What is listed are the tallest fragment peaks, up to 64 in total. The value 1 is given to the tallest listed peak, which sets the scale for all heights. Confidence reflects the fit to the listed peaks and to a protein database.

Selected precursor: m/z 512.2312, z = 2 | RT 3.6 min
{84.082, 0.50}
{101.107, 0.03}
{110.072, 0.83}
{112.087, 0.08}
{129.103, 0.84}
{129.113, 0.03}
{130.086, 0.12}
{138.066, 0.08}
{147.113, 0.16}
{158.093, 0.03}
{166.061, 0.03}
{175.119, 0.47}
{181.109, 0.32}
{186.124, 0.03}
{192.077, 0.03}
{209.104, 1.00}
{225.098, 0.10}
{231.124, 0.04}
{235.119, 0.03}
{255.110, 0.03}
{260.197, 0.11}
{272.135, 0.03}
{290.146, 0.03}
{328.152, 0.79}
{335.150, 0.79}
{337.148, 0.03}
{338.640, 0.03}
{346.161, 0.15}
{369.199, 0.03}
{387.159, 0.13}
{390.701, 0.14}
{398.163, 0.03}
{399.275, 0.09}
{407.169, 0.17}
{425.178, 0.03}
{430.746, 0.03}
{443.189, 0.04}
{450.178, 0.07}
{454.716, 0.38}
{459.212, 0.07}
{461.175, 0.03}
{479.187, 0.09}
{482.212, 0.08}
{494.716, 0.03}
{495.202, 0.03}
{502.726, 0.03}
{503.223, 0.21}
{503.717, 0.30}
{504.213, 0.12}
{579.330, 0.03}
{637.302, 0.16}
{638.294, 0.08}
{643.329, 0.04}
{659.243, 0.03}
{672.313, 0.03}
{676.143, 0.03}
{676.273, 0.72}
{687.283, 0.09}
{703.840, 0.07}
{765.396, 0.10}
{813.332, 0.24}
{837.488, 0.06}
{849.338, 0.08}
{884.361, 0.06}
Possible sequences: {"DRDHMGHR": "probable"}
Modifications: none; Formula: C39H62N18O13S; Share of listed intensity explained: 26%; Cleavages seen: 5 of 7; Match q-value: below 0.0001; Protein: RRM domain-containing protein (100115988, A0A7M7H952); Residues: 76-83; Taxon: Nasonia vitripennis; Stretches of unproven order: H4-M5, G6-H7
Identified fragments: H immonium (110.072), R-NH3 immonium (112.087), R immonium (129.113), y1-NH3 (158.093), y1 (175.119), b2-NH3 (255.110), b2 (272.135), y3 (369.199), b3 (387.159), b7²⁺ (425.178), y7²⁺ (454.716), parent-H2O²⁺ (503.223), parent-NH3²⁺ (503.717), y5 (637.302), b7 (849.338)

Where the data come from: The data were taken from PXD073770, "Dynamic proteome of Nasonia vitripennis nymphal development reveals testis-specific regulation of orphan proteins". Sampled organism(s): Nasonia vitripennis. The protease used was trypsin. The instrument in this experiment was Q Exactive HF.